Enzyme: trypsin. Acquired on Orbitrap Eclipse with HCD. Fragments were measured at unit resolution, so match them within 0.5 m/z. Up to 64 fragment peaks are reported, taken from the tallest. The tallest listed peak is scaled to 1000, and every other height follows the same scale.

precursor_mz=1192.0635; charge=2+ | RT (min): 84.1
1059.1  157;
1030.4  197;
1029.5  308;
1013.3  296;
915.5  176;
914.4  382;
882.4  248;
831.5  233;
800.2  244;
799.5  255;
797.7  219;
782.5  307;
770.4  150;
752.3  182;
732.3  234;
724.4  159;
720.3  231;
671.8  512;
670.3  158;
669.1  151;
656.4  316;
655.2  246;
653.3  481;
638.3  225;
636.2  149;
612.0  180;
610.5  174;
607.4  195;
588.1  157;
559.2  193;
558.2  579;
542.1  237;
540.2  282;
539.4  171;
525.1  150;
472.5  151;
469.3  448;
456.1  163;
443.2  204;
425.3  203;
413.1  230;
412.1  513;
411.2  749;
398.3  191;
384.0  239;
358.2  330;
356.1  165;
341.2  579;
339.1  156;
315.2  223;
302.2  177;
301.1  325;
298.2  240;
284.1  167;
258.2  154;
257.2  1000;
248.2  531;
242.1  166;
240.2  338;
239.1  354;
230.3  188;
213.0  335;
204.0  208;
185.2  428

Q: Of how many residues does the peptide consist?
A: Number of residues: 19.

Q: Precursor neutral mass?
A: Result 2382.112 Da; calc: (m/z − 1.00728) × 2.

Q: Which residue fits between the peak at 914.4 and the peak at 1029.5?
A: The two peaks differ by 115.1; this matches aspartate (D), residue mass 115.0.

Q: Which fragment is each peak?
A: 248.2 y_2; 411.2 y_3; 558.2 y_4; 799.5 y_6; 914.4 y_7; 1029.5 y_8; 213.0 b_2; 341.2 b_3; 469.3 b_4; 882.4 b_7; 540.2 y_4-H2O; 638.3 b_5-NH3; 752.3 b_6-NH3; 185.2 a_2; 559.2 y_4 M+1; 915.5 y_7 M+1; 1030.4 y_8 M+1

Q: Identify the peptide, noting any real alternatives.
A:
1. LVQQWNLQDNDDDQLFYTK (near certain)

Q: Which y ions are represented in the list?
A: y2, y3, y4, y6, y7 and y8.

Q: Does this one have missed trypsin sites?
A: No missed cleavages.